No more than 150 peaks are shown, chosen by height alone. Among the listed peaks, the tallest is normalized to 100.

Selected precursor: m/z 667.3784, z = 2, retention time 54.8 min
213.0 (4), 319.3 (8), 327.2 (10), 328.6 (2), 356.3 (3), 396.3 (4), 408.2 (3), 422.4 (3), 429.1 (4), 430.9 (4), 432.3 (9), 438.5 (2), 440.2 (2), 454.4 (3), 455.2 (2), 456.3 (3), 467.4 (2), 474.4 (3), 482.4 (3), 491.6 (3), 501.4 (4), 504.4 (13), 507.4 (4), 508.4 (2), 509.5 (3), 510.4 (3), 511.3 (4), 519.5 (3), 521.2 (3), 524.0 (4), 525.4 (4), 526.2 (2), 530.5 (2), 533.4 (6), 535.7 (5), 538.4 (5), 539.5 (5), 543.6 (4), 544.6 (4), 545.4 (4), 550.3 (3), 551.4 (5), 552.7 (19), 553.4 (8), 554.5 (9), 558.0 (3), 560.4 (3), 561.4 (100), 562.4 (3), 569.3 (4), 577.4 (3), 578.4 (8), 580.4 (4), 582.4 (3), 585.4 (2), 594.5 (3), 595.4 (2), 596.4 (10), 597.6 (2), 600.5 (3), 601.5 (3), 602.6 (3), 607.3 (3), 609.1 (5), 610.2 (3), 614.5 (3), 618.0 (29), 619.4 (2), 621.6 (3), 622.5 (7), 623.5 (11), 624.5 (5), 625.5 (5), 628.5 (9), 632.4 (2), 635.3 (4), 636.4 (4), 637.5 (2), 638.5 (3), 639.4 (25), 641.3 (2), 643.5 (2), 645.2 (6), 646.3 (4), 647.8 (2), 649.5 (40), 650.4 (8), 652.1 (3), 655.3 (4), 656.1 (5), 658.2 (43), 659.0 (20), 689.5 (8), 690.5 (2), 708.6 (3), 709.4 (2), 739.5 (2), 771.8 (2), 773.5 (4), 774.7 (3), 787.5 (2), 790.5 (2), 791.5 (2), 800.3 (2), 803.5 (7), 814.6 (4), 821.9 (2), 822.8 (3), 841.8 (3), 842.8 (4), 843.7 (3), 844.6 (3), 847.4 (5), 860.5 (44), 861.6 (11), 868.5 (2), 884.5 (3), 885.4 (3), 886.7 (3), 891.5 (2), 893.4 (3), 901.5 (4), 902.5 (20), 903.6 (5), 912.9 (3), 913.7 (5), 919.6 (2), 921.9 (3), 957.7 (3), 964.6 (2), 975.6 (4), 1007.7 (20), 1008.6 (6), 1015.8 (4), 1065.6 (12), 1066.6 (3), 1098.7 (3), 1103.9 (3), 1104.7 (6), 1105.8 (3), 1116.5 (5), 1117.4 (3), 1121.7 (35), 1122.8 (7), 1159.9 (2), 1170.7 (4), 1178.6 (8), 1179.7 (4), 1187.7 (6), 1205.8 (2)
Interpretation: VINFGNKELTAK
Probability correct: 99%
Mods: none | Formula: C60H100N16O18 | Calculated monoisotopic mass: 1332.7402 Da | Bonds covered: 10 of 11 | Protein: Thioredoxin reductase (trxB, P66010) | Organism: Staphylococcus aureus | Order not shown by the fragments: T10-A11
Labelled peaks:
y3	319.3
y4	432.3
y5	561.4
y6	689.5
y7	803.5
y8	860.5
y9	1007.7
y9++	504.4
y10	1121.7
y11++	618.0
b3	327.2
b4	474.4
b7	773.5
b8	902.5
b11	1187.7
b4-H2O	456.3
b6-NH3	628.5
b8-H2O	884.5
b11-NH3	1170.7
p-H2O++	658.2
y5 isotope	562.4
y6 isotope	690.5
y8 isotope	861.6
b8 isotope	903.6
y9 isotope	1008.6
y10 isotope	1122.8

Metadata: Sampled organism(s): Staphylococcus aureus subsp. aureus str. Newman. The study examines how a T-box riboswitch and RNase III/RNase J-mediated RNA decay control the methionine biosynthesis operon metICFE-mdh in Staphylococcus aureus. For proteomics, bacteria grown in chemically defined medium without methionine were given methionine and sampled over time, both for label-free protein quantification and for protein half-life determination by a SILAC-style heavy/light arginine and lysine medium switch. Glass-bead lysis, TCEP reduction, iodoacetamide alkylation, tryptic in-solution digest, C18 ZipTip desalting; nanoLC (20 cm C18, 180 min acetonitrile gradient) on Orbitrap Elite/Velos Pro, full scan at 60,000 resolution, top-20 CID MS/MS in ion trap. Digestion was done with trypsin. Frag. method: CID. Fragment masses are of low resolution, good to about 0.5 m/z.